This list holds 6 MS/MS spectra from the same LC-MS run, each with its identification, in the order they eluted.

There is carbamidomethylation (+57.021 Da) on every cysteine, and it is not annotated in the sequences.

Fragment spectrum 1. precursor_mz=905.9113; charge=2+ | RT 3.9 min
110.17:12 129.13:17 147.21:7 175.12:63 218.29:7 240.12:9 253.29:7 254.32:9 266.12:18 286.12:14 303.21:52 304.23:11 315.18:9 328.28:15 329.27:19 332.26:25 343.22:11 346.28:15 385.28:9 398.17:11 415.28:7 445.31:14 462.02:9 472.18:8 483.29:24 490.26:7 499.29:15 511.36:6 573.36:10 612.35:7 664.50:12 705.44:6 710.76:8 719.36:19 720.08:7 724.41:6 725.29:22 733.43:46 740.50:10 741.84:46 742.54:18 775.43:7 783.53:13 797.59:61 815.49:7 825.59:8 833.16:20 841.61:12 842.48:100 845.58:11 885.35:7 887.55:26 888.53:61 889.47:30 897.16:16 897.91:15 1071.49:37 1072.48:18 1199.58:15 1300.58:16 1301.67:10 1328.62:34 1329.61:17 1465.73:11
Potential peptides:
- LRDNPECADQEHQAK (99%)
Elemental formula: C72H115N25O28S; Error: +0.9 ppm
Marked peaks:
110.17 12 immonium H
129.13 17 y1-H2O
147.21 7 y1
175.12 63 unassigned
218.29 7 y2
240.12 9 unassigned
253.29 7 b2-NH3
254.32 9 unassigned
266.12 18 unassigned
286.12 14 unassigned
303.21 52 unassigned
304.23 11 unassigned
315.18 9 unassigned
328.28 15 y3-H2O
329.27 19 y3-NH3
332.26 25 unassigned
343.22 11 unassigned
346.28 15 y3
385.28 9 b3
398.17 11 unassigned
415.28 7 unassigned
445.31 14 unassigned
462.02 9 unassigned
472.18 8 unassigned
483.29 24 y4
490.26 7 unassigned
499.29 15 b4
511.36 6 unassigned
573.36 10 unassigned
612.35 7 y5
664.50 12 unassigned
705.44 6 unassigned
710.76 8 unassigned
719.36 19 unassigned
720.08 7 unassigned
724.41 6 b12-H2O++
725.29 22 b6
733.43 46 b12++
740.50 10 y6
741.84 46 unassigned
742.54 18 unassigned
775.43 7 unassigned
783.53 13 unassigned
797.59 61 b13++
815.49 7 unassigned
825.59 8 unassigned
833.16 20 b14++
841.61 12 unassigned
842.48 100 unassigned
845.58 11 unassigned
885.35 7 b7
887.55 26 unassigned
888.53 61 unassigned
889.47 30 unassigned
897.16 16 precursor-H2O++
897.91 15 unassigned
1071.49 37 b9
1072.48 18 b9 isotope
1199.58 15 b10
1300.58 16 a11
1301.67 10 unassigned
1328.62 34 b11
1329.61 17 b11 isotope
1465.73 11 b12

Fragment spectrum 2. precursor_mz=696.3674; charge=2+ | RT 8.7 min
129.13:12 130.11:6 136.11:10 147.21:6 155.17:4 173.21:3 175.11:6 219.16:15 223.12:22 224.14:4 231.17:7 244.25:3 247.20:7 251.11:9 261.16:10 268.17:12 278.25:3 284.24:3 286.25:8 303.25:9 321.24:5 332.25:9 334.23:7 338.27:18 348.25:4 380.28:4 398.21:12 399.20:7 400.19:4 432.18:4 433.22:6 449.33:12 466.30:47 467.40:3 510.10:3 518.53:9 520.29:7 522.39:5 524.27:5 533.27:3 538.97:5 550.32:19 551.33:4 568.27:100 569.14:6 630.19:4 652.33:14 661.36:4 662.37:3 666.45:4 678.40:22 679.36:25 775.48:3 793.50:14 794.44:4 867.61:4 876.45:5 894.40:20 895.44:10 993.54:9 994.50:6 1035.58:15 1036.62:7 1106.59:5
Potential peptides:
- ATIAPANSEYAKR (90%)
Elemental formula: C60H98N18O20; Error: -0.2 ppm
Marked peaks:
129.13 12 unassigned
130.11 6 unassigned
136.11 10 immonium Y
147.21 6 unassigned
155.17 4 b2-H2O
173.21 3 b2
175.11 6 y1
219.16 15 unassigned
223.12 22 unassigned
224.14 4 unassigned
231.17 7 unassigned
244.25 3 unassigned
247.20 7 unassigned
251.11 9 unassigned
261.16 10 unassigned
268.17 12 b3-H2O
278.25 3 unassigned
284.24 3 unassigned
286.25 8 b3
303.25 9 y2
321.24 5 unassigned
332.25 9 unassigned
334.23 7 unassigned
338.27 18 unassigned
348.25 4 unassigned
380.28 4 unassigned
398.21 12 unassigned
399.20 7 unassigned
400.19 4 unassigned
432.18 4 unassigned
433.22 6 unassigned
449.33 12 unassigned
466.30 47 unassigned
467.40 3 unassigned
510.10 3 unassigned
518.53 9 y9++
520.29 7 y4-NH3
522.39 5 unassigned
524.27 5 unassigned
533.27 3 unassigned
538.97 5 unassigned
550.32 19 unassigned
551.33 4 unassigned
568.27 100 unassigned
569.14 6 unassigned
630.19 4 unassigned
652.33 14 unassigned
661.36 4 unassigned
662.37 3 unassigned
666.45 4 y5
678.40 22 unassigned
679.36 25 unassigned
775.48 3 unassigned
793.50 14 unassigned
794.44 4 unassigned
867.61 4 y7
876.45 5 unassigned
894.40 20 unassigned
895.44 10 unassigned
993.54 9 unassigned
994.50 6 unassigned
1035.58 15 y9
1036.62 7 y9 isotope
1106.59 5 y10

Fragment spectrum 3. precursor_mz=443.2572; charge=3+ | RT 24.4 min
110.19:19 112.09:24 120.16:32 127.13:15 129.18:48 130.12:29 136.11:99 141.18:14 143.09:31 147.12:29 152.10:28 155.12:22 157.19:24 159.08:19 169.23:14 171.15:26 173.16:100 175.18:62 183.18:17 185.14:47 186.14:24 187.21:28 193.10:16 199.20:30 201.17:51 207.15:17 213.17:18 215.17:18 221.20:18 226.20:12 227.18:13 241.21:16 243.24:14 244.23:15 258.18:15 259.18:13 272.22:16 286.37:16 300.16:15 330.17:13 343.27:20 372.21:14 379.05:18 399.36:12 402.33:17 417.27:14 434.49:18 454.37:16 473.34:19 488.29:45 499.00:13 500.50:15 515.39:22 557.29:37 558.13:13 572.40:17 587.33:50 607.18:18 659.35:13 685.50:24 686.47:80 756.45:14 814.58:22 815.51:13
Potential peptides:
- EAIEEAGLIVKR (99%)
Elemental formula: C58H102N16O19; Error: -0.7 ppm
Marked peaks:
110.19 19 unassigned
112.09 24 unassigned
120.16 32 unassigned
127.13 15 unassigned
129.18 48 unassigned
130.12 29 unassigned
136.11 99 unassigned
141.18 14 unassigned
143.09 31 unassigned
147.12 29 unassigned
152.10 28 unassigned
155.12 22 unassigned
157.19 24 y1-H2O
159.08 19 unassigned
169.23 14 unassigned
171.15 26 unassigned
173.16 100 a2
175.18 62 y1
183.18 17 b2-H2O
185.14 47 unassigned
186.14 24 unassigned
187.21 28 unassigned
193.10 16 unassigned
199.20 30 unassigned
201.17 51 b2
207.15 17 unassigned
213.17 18 unassigned
215.17 18 unassigned
221.20 18 unassigned
226.20 12 unassigned
227.18 13 unassigned
241.21 16 unassigned
243.24 14 unassigned
244.23 15 unassigned
258.18 15 unassigned
259.18 13 unassigned
272.22 16 unassigned
286.37 16 unassigned
300.16 15 unassigned
330.17 13 unassigned
343.27 20 y6++
372.21 14 unassigned
379.05 18 y7++
399.36 12 unassigned
402.33 17 y3
417.27 14 unassigned
434.49 18 unassigned
454.37 16 unassigned
473.34 19 unassigned
488.29 45 unassigned
499.00 13 unassigned
500.50 15 unassigned
515.39 22 y4
557.29 37 unassigned
558.13 13 unassigned
572.40 17 b5
587.33 50 unassigned
607.18 18 unassigned
659.35 13 unassigned
685.50 24 y6
686.47 80 unassigned
756.45 14 y7
814.58 22 unassigned
815.51 13 unassigned

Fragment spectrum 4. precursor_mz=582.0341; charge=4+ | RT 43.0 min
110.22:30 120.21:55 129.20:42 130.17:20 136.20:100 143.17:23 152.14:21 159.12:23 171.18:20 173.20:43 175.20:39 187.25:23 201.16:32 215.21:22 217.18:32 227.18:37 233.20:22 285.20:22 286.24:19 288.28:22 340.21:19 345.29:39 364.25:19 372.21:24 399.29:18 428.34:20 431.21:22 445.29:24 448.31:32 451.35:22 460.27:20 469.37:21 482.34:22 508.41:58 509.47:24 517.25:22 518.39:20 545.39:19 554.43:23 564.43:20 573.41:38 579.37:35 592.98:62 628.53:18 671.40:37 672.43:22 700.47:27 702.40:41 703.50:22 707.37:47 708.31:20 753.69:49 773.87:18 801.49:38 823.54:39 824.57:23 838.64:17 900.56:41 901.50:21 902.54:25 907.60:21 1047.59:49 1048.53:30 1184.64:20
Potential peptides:
- KSTMMAGLSYAHFTQYGYLR (99%)
Elemental formula: C105H157N27O29S2; Error: -0.4 ppm
Marked peaks:
110.22 30 immonium H
120.21 55 immonium F
129.20 42 unassigned
130.17 20 unassigned
136.20 100 immonium Y
143.17 23 unassigned
152.14 21 unassigned
159.12 23 b3++
171.18 20 unassigned
173.20 43 unassigned
175.20 39 y1
187.25 23 unassigned
201.16 32 unassigned
215.21 22 unassigned
217.18 32 unassigned
227.18 37 unassigned
233.20 22 unassigned
285.20 22 unassigned
286.24 19 unassigned
288.28 22 y2
340.21 19 unassigned
345.29 39 unassigned
364.25 19 unassigned
372.21 24 unassigned
399.29 18 unassigned
428.34 20 unassigned
431.21 22 b4-NH3
445.29 24 unassigned
448.31 32 b4
451.35 22 y3
460.27 20 unassigned
469.37 21 unassigned
482.34 22 unassigned
508.41 58 y4
509.47 24 y4 isotope
517.25 22 unassigned
518.39 20 unassigned
545.39 19 unassigned
554.43 23 unassigned
564.43 20 unassigned
573.41 38 unassigned
579.37 35 b5
592.98 62 y9++
628.53 18 y10++
671.40 37 y5
672.43 22 unassigned
700.47 27 unassigned
702.40 41 unassigned
703.50 22 unassigned
707.37 47 b7
708.31 20 b7 isotope
753.69 49 y12++
773.87 18 unassigned
801.49 38 unassigned
823.54 39 unassigned
824.57 23 unassigned
838.64 17 y14++
900.56 41 y7
901.50 21 y7 isotope
902.54 25 unassigned
907.60 21 b9
1047.59 49 y8
1048.53 30 y8 isotope
1184.64 20 y9

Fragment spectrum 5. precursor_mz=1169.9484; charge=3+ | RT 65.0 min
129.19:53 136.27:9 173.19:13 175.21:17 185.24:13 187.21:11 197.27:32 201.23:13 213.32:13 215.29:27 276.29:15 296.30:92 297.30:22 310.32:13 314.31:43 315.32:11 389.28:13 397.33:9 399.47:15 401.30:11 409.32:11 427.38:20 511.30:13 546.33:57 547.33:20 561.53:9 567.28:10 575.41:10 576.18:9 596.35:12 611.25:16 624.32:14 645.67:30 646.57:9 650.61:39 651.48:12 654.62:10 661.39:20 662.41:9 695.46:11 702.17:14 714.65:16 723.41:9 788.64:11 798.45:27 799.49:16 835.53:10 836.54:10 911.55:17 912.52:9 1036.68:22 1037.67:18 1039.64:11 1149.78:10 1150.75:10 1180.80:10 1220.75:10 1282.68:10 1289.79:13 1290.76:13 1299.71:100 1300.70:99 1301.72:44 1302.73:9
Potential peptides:
- ITVLVGHDSNIASLLTALDFKPYQLHDQNER (99%)
Elemental formula: C156H247N43O49; Error: +2.2 ppm
Marked peaks:
129.19 53 unassigned
136.27 9 immonium Y
173.19 13 unassigned
175.21 17 y1
185.24 13 unassigned
187.21 11 a2
197.27 32 b2-H2O
201.23 13 unassigned
213.32 13 unassigned
215.29 27 b2
276.29 15 unassigned
296.30 92 b3-H2O
297.30 22 unassigned
310.32 13 unassigned
314.31 43 b3
315.32 11 unassigned
389.28 13 unassigned
397.33 9 unassigned
399.47 15 unassigned
401.30 11 y3-NH3
409.32 11 b4-H2O
427.38 20 b4
511.30 13 unassigned
546.33 57 y4
547.33 20 y4 isotope
561.53 9 unassigned
567.28 10 unassigned
575.41 10 b11++
576.18 9 unassigned
596.35 12 unassigned
611.25 16 unassigned
624.32 14 unassigned
645.67 30 unassigned
646.57 9 unassigned
650.61 39 y10++
651.48 12 unassigned
654.62 10 b13++
661.39 20 y5
662.41 9 y5 isotope
695.46 11 unassigned
702.17 14 unassigned
714.65 16 y11++
723.41 9 unassigned
788.64 11 unassigned
798.45 27 y6
799.49 16 y6 isotope
835.53 10 b8
836.54 10 unassigned
911.55 17 y7
912.52 9 y7 isotope
1036.68 22 b10
1037.67 18 b10 isotope
1039.64 11 y8
1149.78 10 b11
1150.75 10 unassigned
1180.80 10 unassigned
1220.75 10 b12
1282.68 10 y10-NH3
1289.79 13 b13-H2O
1290.76 13 unassigned
1299.71 100 y10
1300.70 99 y10 isotope
1301.72 44 unassigned
1302.73 9 unassigned

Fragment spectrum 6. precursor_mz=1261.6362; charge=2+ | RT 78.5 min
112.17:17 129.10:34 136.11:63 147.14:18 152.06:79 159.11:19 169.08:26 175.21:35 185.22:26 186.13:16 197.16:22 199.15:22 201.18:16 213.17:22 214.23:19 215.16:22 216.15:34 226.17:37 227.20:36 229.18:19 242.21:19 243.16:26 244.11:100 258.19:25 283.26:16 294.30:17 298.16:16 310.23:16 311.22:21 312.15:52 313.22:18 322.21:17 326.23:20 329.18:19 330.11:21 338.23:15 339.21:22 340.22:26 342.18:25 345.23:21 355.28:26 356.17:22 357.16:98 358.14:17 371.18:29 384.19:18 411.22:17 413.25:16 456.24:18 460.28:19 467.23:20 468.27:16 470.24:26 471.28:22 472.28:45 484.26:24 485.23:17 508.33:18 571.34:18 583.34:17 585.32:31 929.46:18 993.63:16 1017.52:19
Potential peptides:
- NELLDVSDVSETINSIREDVFK (90%)
Elemental formula: C108H176N28O41; Error: +1.2 ppm
Marked peaks:
112.17 17 unassigned
129.10 34 y1-H2O
136.11 63 unassigned
147.14 18 y1
152.06 79 unassigned
159.11 19 unassigned
169.08 26 unassigned
175.21 35 unassigned
185.22 26 unassigned
186.13 16 unassigned
197.16 22 unassigned
199.15 22 unassigned
201.18 16 unassigned
213.17 22 unassigned
214.23 19 unassigned
215.16 22 unassigned
216.15 34 a2
226.17 37 b2-H2O
227.20 36 unassigned
229.18 19 unassigned
242.21 19 unassigned
243.16 26 unassigned
244.11 100 b2
258.19 25 unassigned
283.26 16 unassigned
294.30 17 y2
298.16 16 unassigned
310.23 16 unassigned
311.22 21 unassigned
312.15 52 unassigned
313.22 18 unassigned
322.21 17 unassigned
326.23 20 unassigned
329.18 19 a3
330.11 21 unassigned
338.23 15 unassigned
339.21 22 b3-H2O
340.22 26 b3-NH3
342.18 25 unassigned
345.23 21 unassigned
355.28 26 unassigned
356.17 22 unassigned
357.16 98 b3
358.14 17 b3 isotope
371.18 29 unassigned
384.19 18 unassigned
411.22 17 unassigned
413.25 16 unassigned
456.24 18 unassigned
460.28 19 unassigned
467.23 20 unassigned
468.27 16 unassigned
470.24 26 b4
471.28 22 unassigned
472.28 45 unassigned
484.26 24 unassigned
485.23 17 unassigned
508.33 18 y4
571.34 18 unassigned
583.34 17 unassigned
585.32 31 b5
929.46 18 unassigned
993.63 16 y8
1017.52 19 unassigned

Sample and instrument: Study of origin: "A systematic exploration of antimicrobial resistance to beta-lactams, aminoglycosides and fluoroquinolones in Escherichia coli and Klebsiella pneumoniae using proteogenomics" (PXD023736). Sample organism: Escherichia coli. The sample: material: cell pellet; medium: Mueller-Hinton II broth; time: overnight culture. Digestion enzyme: trypsin. The fragmentation method was HCD, and the measurements were made on Orbitrap Fusion Lumos. Expect fragment mass errors of up to 0.5 m/z.